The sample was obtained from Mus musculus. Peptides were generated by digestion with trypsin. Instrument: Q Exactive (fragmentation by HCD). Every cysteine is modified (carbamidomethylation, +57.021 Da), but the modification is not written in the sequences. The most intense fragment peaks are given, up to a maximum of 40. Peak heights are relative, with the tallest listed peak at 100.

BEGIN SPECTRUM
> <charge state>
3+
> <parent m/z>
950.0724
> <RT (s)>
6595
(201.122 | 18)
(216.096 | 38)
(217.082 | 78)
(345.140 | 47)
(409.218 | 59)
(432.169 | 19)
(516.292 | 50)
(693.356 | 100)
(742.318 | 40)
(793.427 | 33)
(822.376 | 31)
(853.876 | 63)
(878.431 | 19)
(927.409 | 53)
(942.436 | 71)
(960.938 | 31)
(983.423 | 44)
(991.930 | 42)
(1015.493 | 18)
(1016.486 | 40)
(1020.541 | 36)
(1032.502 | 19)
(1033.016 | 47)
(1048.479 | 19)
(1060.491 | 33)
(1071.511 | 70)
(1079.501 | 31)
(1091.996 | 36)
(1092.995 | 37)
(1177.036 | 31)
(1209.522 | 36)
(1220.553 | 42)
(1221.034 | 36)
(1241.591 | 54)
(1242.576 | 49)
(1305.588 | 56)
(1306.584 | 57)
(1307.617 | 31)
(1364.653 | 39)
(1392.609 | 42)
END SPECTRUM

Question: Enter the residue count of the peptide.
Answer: 25 residues in total.

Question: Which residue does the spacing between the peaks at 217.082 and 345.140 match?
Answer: The gap is 128.058, which matches glutamine (Q), residue mass 128.059.

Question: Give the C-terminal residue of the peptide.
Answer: Residue: arginine (R).

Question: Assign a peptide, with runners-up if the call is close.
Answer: SEQSSM(ox)SIEFGQESPEHSLAM(ox)DFSR - 0.99

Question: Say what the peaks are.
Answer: b2 217.082 | y8 942.436 | y15 2+ 853.876 | y3 409.218 | y11 13C 1306.584 | y11 1305.588 | y11-CH4SO 1241.591 | y16 2+ 927.409 | b3 345.140 | y17-NH3 2+ 983.423 | y12 1392.609 | y17 2+ 991.930 | y6 742.318 | QS internal 216.096 | y19 2+ 1091.996 | y9 1079.501 | b4 432.169 | y18 2+ 1048.479 | y8-CH4SO 878.431 | y9-CH4SO 1015.493 | SI internal 201.122